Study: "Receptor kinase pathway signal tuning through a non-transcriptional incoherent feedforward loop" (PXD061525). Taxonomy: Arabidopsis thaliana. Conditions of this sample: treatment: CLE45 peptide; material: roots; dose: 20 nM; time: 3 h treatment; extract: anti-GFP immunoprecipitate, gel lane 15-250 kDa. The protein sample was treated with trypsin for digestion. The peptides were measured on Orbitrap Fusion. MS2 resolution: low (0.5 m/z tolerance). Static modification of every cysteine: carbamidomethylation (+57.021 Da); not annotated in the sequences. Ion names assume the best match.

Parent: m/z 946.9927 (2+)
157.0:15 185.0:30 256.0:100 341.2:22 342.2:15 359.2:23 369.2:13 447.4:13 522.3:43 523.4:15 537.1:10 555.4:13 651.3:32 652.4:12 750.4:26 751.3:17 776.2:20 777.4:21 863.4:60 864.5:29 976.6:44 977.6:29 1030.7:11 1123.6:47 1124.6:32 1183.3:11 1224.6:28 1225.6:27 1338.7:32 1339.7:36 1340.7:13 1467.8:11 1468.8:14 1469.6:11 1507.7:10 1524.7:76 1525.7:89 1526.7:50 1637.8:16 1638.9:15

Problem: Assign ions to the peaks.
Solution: 359.2 [y3] | 522.3 [y4] | 651.3 [y5] | 750.4 [y6] | 863.4 [y7] | 976.6 [y8] | 1123.6 [y9] | 1224.6 [y10] | 1338.7 [y11] | 1467.8 [y12] | 1524.7 [y13] | 1637.8 [y14] | 185.0 [b2] | 256.0 [b3] | 369.2 [b4] | 555.4 [b6] | 1507.7 [y13-NH3] | 537.1 [b6-H2O] | 157.0 [a2 or y1-H2O] | 341.2 [a4 or y3-H2O] | 523.4 [y4 13C] | 652.4 [y5 13C] | 864.5 [y7 13C] | 977.6 [y8 13C] | 1124.6 [y9 13C] | 1525.7 [y13 13C] | 1638.9 [y14 13C]

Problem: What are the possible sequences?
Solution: SPAIGENTFILVEYPSR, probability 99%